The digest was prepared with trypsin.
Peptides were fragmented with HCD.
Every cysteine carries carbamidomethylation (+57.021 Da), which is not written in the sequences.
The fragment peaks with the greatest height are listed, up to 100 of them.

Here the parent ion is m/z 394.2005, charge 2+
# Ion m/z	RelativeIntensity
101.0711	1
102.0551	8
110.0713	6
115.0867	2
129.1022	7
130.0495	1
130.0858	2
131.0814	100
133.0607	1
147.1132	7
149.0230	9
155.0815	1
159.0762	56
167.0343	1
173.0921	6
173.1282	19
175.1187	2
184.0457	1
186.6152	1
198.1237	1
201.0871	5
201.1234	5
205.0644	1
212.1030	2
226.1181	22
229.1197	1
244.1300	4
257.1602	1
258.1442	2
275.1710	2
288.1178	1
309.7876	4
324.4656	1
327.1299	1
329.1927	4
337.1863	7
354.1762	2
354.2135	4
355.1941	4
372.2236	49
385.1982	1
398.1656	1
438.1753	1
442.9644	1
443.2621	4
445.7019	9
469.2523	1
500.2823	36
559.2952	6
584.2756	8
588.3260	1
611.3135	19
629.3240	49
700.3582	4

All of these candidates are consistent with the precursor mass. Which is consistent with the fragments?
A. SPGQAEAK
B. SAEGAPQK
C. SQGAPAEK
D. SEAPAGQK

Option B. b and y ions matched: 2 for A, 9 for B, 3 for C and 5 for D.

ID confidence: very strong, 99%
Peak identities: 101.0711 Imm-Q; 102.0551 Imm-E; 129.1022 y1-H2O; 130.0858 y1-NH3; 131.0814 a2; 147.1132 y1; 159.0762 b2; 173.0921 int AE-CO; 198.1237 int PQ-CO; 201.0871 int AE; 226.1181 int PQ; 257.1602 y2-H2O; 258.1442 y2-NH3; 275.1710 y2; 288.1178 b3; 327.1299 b4-H2O; 354.1762 int GAPQ; 354.2135 y3-H2O; 355.1941 y3-NH3; 372.2236 y3; 385.1982 prec-H2O 2+; 398.1656 b5-H2O; 443.2621 y4; 500.2823 y5; 611.3135 y6-H2O; 629.3240 y6; 700.3582 y7